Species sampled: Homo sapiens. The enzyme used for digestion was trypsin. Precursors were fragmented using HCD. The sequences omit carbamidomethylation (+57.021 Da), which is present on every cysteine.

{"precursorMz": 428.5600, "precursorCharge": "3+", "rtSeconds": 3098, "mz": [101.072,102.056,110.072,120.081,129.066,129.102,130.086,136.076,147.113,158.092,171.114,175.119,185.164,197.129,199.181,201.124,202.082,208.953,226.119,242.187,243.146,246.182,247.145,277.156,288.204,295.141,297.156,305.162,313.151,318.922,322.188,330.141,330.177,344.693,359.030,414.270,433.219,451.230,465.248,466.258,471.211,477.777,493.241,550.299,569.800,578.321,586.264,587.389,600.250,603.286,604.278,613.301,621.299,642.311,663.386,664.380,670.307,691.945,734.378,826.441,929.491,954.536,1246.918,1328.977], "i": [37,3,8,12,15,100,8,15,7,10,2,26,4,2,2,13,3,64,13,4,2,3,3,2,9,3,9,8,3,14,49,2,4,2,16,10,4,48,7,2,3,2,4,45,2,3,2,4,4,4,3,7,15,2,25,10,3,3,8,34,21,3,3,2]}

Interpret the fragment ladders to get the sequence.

Precursor (3+) at m/z 428.5600: neutral mass 1282.658 Da.

y series (read from the C-terminus; start 19.018, water plus a proton):
y1 175.119: +156.101 = R
y2 322.188: +147.069 = F
y3 451.230: +129.042 = E
y4 550.299: +99.069 = V
y5 663.386: +113.087 = L/I
y6 826.441: +163.055 = Y
y7 954.536: +128.095 = K
From the last y ion up to MH+: 329.13 = an unresolved gap

The b series is read from the N-terminus and starts from a proton (1.007):
b ion 129.066: +128.059 = a gap consistent with Q, or A + G
b ion 330.141: +201.075 = a gap consistent with N + S
b ion 621.299: +291.158 = a gap consistent with K + Y
b ion 734.378: +113.079 = L/I

These singly charged ions give only part of the sequence: (128.059 Da)(201.075 Da)KYLVEFR. Mass does not tell L from I, so L stands for either.

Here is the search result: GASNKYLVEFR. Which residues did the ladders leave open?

GA weighs 128.059, for the gap of 128.059.
SN weighs 201.075, for the gap of 201.075.
Whole peptide: calculated 1282.667 Da, measured 1282.658.

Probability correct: 0.90
Peaks accounted for:
* 322.19 = y_2
* 451.23 = y_3
* 550.30 = y_4
* 101.07 = a_2
* 826.44 = y_6
* 175.12 = y_1
* 663.39 = y_5
* 136.08 = imm. Y
* 129.07 = b_2
* 621.30 = b_6
* 226.12 = y_3++
* 120.08 = imm. F
* 158.09 = y_1-NH3
* 305.16 = y_2-NH3
* 734.38 = b_7
* 493.24 = int SNKY
* 433.22 = y_3-H2O
* 330.18 = int SNK
* 603.29 = b_6-H2O
* 604.28 = b_6-NH3
* 954.54 = y_7
* 102.06 = imm. E
* 202.08 = int SN
* 277.16 = int YL
* 569.80 = y_9-NH3++
* 243.15 = int NK
* 477.78 = y_7++
* 330.14 = b_4